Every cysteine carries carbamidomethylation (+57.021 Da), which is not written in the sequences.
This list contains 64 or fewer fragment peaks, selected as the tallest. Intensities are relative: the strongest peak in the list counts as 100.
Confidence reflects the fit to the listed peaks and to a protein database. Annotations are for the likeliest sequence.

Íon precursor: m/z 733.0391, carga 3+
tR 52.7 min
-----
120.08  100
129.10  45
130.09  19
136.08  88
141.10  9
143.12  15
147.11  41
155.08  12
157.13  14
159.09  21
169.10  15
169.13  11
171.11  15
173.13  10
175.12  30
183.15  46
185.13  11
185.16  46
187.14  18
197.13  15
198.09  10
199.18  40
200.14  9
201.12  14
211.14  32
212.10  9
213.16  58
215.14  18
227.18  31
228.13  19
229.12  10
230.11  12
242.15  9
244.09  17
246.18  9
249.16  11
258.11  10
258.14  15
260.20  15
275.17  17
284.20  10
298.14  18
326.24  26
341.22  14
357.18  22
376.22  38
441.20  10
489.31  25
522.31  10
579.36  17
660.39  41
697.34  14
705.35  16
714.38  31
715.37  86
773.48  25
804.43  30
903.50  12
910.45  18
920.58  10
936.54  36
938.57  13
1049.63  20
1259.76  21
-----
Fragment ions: 147.11 is y1, 246.18 is y2, 705.35 is y7, 804.43 is y8, 903.50 is y9, 227.18 is b2, 284.20 is b3, 129.10 is y1-18, 130.09 is y1-17, 199.18 is a2, 258.11 is internal DAA, 357.18 is internal VDAA, 120.08 is F immonium
Top hit: IIGIDGDFFANMVVDAAMAVK, 90%
Mods: none; Theoretical neutral mass: 2196.0959 Da; Error: -0.2 ppm; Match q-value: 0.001; Neutral mass: 2196.095 Da; Order taken from the database: I4-M12, D15-A19

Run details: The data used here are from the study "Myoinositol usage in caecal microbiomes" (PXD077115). The sample was taken from Gallus gallus. Sample details: material: enrichment culture cell pellet from caecal digesta; treatment: 13C-labelled myo-inositol, 1 mM; dose: 1 mM; time: 8 hour incubation; medium: anaerobic minimal medium, 39 °C. Digested with trypsin. Fragmentation was carried out by HCD, with Q Exactive HF as the instrument.